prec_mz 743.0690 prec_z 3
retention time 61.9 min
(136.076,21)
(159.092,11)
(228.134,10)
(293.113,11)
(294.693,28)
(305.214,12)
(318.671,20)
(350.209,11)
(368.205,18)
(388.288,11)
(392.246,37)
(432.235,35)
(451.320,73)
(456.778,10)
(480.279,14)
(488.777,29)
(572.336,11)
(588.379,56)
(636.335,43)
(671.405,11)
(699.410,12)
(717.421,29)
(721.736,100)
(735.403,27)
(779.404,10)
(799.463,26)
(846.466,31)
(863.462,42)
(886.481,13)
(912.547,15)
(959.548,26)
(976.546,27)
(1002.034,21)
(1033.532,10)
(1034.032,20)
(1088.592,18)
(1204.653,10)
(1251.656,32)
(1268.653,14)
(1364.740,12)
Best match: [TMTpro]-SPM[Oxidation]VQIYELEEHK[TMTpro]
Match probability: 99%
Formula: C87[13C]14H161N19[15N]4O30S | Precursor mass error: +0.0 ppm | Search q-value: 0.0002
Fragment annotation: 451.320 y1 | 588.379 y2 | 294.693 y2^2 | 717.421 y3 | 846.466 y4 | 959.548 y5 | 480.279 y5^2 | 1088.592 y6 | 1251.656 y7 | 1364.740 y8 | 392.246 b1 | 636.335 b3 | 735.403 b4 | 863.462 b5 | 976.546 b6 | 1268.653 b8 | 699.410 y3-18 | 350.209 y3-18^2 | 572.336 b3-64 | 671.405 b4-64 | 799.463 b5-64 | 912.547 b6-64 | 1204.653 b8-64 | 721.736 precursor-64^3 | 228.134 internal VQ | 293.113 internal YE | 136.076 imm. Y | 305.214 intact tag

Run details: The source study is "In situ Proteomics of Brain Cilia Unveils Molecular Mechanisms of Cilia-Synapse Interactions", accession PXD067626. Taxon: Mus musculus. Sample details: extract: streptavidin-enriched biotinylated proteins; fraction: fraction 5. Digested with trypsin. Fragmentation type: HCD.